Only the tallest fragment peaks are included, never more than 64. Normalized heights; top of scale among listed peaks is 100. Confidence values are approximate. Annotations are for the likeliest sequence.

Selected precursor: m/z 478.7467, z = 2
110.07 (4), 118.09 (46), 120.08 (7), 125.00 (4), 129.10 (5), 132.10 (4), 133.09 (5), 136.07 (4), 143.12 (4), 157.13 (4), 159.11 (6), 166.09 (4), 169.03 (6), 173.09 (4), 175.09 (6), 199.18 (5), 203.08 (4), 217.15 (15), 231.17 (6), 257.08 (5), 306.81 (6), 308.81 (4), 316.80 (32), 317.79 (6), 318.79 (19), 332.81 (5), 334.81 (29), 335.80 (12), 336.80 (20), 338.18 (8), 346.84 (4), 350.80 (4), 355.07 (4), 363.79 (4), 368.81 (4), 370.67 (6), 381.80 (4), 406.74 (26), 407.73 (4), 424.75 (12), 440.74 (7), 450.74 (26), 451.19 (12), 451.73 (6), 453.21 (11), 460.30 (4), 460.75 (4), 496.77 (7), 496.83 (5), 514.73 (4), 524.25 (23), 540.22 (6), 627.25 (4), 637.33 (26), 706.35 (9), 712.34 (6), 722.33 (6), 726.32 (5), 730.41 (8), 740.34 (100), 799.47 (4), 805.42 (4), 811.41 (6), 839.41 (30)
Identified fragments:
ion	m/z
y1 +V	118.09
y2 +V	217.15
b3 +SLH	338.18
b4 +D	453.21
b5 +A	524.25
b6 +L	637.33
b7 +C	740.34
b7(2+)	370.67
b8 +V	839.41
b7-18	722.33
a7	712.34
a8	811.41
int. CV-28	175.09
int. CV	203.08
imm. H	110.07
Proposed peptide: SLHDALCVV (0.99)
Elemental formula: C41H69N11O13S
Mass error: -0.9 ppm
Backbone bonds with an ion: 6 of 8
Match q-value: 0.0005
Protein: T-complex protein 1 subunit alpha (TCP1, P17987)
Location: 391-399
Taxon: Homo sapiens
Observed mass: 955.479 Da
Order not fixed by the main ion series: S1-H3

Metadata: Source organism: Homo sapiens. The sample: material: tumor tissue; clinical group: clear cell renal cell carcinoma; extract: HLA class I peptides (W6/32 immunoprecipitation). Enzyme field: none; sample not digested. Spectra from LTQ Orbitrap, fragmentation method HCD.